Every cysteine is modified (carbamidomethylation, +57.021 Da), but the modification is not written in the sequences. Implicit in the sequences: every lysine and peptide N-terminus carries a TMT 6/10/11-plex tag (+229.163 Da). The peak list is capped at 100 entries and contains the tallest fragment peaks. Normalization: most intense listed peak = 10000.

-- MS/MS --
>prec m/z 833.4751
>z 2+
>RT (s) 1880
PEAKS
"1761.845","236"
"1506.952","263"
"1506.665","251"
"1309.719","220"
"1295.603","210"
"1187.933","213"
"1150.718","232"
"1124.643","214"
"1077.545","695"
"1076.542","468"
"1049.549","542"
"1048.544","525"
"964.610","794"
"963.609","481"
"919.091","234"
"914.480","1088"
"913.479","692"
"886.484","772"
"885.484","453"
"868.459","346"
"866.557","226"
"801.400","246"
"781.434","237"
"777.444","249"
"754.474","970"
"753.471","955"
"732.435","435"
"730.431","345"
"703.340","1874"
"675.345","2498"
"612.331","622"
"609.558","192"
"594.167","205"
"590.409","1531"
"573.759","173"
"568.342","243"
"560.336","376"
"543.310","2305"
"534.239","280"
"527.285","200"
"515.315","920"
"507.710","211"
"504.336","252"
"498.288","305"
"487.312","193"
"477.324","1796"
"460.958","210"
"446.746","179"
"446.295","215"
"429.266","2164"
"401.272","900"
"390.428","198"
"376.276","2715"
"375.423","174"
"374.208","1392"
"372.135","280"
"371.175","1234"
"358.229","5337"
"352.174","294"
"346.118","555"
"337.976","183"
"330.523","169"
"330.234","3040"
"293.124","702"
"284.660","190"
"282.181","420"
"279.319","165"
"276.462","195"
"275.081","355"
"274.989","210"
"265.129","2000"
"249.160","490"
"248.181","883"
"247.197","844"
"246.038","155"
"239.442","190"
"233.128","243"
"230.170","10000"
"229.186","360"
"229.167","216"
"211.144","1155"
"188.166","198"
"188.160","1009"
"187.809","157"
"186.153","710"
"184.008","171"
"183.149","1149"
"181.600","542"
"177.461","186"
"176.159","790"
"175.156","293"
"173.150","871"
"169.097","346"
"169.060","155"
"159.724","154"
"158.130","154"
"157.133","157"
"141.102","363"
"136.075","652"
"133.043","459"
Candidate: QANCPLYITK (0.99)
Calculated monoisotopic mass: 1664.9326 Da; Precursor mass error: +1.9 ppm; Matched intensity: 60%; Protein: Dihydropyrimidinase-related protein 4 (Dpysl4, Q62951); Taxon: Rattus norvegicus
Explained peaks:
* 376.28 = y1+
* 477.32 = y2+
* 590.41 = y3+
* 753.47 = y4+
* 866.56 = y5+
* 963.61 = y6+
* 358.23 = b1+
* 429.27 = b2+
* 543.31 = b3+
* 703.34 = b4+
* 913.48 = b6+
* 1076.54 = b7+
* 330.23 = a1+
* 401.27 = a2+
* 515.32 = a3+
* 675.35 = a4+
* 885.48 = a6+
* 1048.54 = a7+
* 346.12 = int ANC
* 371.18 = int CPL
* 372.14 = int NCP
* 374.21 = int PLY
* 534.24 = int CPLY
* 133.04 = imm. C(cam)
* 136.08 = imm. Y
* 230.17 = tag ion
* 1049.55 = a7+ isotope

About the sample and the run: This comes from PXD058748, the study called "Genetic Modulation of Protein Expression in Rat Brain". The sample derives from Rattus norvegicus. The protease here was trypsin. Spectra from Orbitrap Fusion, fragmentation method HCD.